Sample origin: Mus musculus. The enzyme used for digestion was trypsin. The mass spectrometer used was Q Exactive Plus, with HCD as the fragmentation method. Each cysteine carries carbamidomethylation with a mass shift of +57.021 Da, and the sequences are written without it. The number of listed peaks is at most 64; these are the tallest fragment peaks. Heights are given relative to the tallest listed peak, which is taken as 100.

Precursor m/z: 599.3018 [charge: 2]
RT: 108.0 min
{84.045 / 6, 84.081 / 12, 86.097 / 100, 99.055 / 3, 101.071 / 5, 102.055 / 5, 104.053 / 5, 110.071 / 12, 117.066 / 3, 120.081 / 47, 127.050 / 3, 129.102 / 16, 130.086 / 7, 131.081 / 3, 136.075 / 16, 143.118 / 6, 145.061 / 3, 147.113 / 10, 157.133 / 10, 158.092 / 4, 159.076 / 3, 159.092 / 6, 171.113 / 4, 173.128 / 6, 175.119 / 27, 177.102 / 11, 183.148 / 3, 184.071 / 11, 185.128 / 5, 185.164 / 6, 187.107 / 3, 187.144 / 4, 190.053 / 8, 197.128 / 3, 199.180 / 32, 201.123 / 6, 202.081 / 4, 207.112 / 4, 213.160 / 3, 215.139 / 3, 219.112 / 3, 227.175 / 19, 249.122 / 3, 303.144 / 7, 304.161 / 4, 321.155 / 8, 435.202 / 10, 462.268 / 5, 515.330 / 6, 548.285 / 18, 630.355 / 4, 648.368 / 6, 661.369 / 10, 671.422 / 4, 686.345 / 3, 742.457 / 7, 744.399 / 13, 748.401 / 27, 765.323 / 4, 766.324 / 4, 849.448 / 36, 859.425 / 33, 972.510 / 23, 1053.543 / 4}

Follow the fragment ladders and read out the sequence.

The neutral mass is 1196.589 Da for the 2+ precursor at m/z 599.3018.

y ladder as read from the C-terminus, with water plus a proton (19.018) as the base:
y1 175.119: +156.101 = R
y2 304.161: +129.042 = E
y3 435.202: +131.041 = M
y4 548.285: +113.083 = L/I
y5 661.369: +113.084 = L/I
y6 748.401: +87.032 = S
y7 849.448: +101.047 = T
y9 1053.543: +204.095 = a gap consistent with F + G
From: last y ion; to: whole peptide (MH+); difference: 144.05 = a gap consistent with G + S

The b series is read from the N-terminus and starts from a proton (1.007):
b2 145.061: +144.054 = a gap consistent with G + S
b3 202.081: +57.020 = G

The complement of y 849.448 lies 147.07 from b 202.081: F

Putting the steps together: (144.054 Da)GFTSLLMER. This is not a full sequence. L is written for L/I.

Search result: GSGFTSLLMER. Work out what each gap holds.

GS accounts for the 144.054 gap (calc. 144.053).
Peptide mass: 1196.586 Da (calculated).

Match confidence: very high, 99%
Ion assignments: 84.045 imm. E-H2O | 86.097 imm. L/I | 102.055 imm. E | 104.053 imm. M | 117.066 a2+ | 120.081 imm. F | 127.050 b2-H2O+ | 145.061 b2+ | 158.092 y1-NH3+ | 173.128 int(SL-CO) | 175.119 y1+ | 184.071 b3-H2O+ | 199.180 int(LL-CO) | 201.123 int(SL) | 202.081 b3+ | 227.175 int(LL) | 249.122 int(FT) | 304.161 y2+ | 435.202 y3+ | 548.285 y4+ | 661.369 y5+ | 748.401 y6+ | 849.448 y7+ | 1053.543 y9+